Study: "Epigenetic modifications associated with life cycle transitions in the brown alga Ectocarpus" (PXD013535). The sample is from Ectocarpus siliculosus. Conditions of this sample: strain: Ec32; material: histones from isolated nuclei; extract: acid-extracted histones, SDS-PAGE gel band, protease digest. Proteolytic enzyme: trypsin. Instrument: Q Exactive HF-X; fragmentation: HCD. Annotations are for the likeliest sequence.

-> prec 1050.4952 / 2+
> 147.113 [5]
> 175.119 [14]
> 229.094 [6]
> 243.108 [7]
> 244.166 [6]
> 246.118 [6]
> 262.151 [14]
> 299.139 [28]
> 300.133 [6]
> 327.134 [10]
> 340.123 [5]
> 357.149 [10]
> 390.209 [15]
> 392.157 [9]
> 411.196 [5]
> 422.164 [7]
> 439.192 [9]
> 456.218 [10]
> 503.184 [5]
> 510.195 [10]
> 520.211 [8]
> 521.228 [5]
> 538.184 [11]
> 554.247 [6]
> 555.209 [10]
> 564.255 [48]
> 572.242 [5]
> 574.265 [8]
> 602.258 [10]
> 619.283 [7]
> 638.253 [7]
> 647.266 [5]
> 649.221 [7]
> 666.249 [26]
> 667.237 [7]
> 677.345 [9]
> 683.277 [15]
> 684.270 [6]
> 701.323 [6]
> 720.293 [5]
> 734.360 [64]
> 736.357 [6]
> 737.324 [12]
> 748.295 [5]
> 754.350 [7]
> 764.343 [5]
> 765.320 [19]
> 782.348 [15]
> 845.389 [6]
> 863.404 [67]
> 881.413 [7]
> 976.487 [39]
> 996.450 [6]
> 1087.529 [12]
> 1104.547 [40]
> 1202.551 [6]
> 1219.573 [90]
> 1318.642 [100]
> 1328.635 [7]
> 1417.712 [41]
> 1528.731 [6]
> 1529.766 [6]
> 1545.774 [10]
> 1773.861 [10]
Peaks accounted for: 1318.642 (y(11)), 1219.573 (y(10)), 863.404 (y(7)), 734.360 (y(6)), 564.255 (y(4)), 1417.712 (y(12)), 1104.547 (y(9)), 976.487 (y(8)), 299.139 (a(2)), 666.249 (b(6)-NH3), 765.320 (b(7)-NH3), 782.348 (b(7)), 390.209 (y(3)), 683.277 (b(6)), 262.151 (y(2)), 175.119 (y(1)), 1087.529 (y(9)-NH3), 1545.774 (y(13)), 357.149 (internal-GGNQ), 1773.861 (y(16)), 327.134 (b(2)), 677.345 (y(5)), 392.157 (internal-YGGN), 881.413 (b(8)), 754.350 (a(7)), 243.108 (internal-NQ), 1202.551 (y(10)-NH3), 996.450 (b(9)), 229.094 (internal-GGN), 1528.731 (y(13)-NH3), 845.389 (y(7)-H2O), 764.343 (b(7)-H2O)
Possible peptides:
- YYGGNQVVDQIEGLC(pam)QSR [90%]
Mods: propionamide on C15
Theoretical neutral mass: 2098.9742 Da
Share of listed intensity explained: 77%
Bond coverage: 14 of 17
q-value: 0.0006
Protein match: Serine hydroxymethyltransferase (SHMT2, D8LFD6)
Measured neutral mass: 2098.976 Da